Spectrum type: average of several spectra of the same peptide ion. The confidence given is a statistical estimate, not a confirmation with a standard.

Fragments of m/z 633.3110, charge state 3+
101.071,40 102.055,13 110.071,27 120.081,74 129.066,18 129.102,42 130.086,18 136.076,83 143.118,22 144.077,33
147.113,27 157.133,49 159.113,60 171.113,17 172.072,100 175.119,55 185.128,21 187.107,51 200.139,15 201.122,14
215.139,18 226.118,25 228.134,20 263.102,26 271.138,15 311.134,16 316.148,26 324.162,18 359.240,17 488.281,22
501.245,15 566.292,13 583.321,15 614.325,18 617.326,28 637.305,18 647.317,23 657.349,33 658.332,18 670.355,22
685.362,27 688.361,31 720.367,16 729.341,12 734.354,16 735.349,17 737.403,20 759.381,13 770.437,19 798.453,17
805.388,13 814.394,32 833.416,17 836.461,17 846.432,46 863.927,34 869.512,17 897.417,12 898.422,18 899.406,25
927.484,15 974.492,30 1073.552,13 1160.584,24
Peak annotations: [(175.12, "y1"), (359.24, "y3"), (488.28, "y4"), (617.33, "y5"), (688.36, "y6"), (846.43, "y8"), (974.49, "y9"), (1073.55, "y10"), (1160.58, "y11"), (729.34, "y13(2+)"), (814.39, "y15(2+)"), (863.93, "y16(2+)"), (172.07, "b1"), (271.14, "b2"), (670.36, "y6-18"), (805.39, "y15-18(2+)"), (311.13, "b3-17"), (144.08, "a1"), (324.16, "int. HSV"), (101.07, "imm. Q"), (102.06, "imm. E"), (110.07, "imm. H")]
Best hit: (+43.01)-QVGLC(+57.02)HSVQGTAEELAR
Confidence in the match: high
Could also be: none close
Mods: carbamylation on the N-terminus and carbamidomethylation on C5
Order not fixed by the main ion series: G3-L4, C5-H6, G10-T11, L15-A16

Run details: The analysed material came from Escherichia coli. Note that fragmentation was by HCD.